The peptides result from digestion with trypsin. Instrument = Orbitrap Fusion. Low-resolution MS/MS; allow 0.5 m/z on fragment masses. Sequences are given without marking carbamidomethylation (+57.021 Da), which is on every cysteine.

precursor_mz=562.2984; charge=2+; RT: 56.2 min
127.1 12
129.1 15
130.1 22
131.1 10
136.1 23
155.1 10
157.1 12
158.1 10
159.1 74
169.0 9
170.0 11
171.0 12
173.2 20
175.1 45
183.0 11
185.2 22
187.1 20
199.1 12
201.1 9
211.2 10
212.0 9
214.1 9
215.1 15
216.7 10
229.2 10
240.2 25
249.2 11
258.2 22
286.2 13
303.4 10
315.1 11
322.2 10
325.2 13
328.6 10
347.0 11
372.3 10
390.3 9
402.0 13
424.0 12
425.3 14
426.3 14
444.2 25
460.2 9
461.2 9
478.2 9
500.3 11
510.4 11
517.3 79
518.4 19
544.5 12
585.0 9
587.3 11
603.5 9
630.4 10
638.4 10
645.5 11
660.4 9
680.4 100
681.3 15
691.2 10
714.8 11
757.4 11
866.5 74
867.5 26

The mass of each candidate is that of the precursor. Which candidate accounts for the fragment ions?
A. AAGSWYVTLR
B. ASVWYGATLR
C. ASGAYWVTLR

ASVWYGATLR, listed as B.

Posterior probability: 0.99
Fragment annotation: 680.4 is y6, 517.3 is y5, 866.5 is y7, 175.1 is y1, 867.5 is y7 M+1, 240.2 is b3-18, 444.2 is b4, 136.1 is imm(Y), 258.2 is b3, 518.4 is y5 M+1, 681.3 is y6 M+1, 426.3 is b4-18, 157.1 is y1-18, 500.3 is y5-17, 460.2 is y4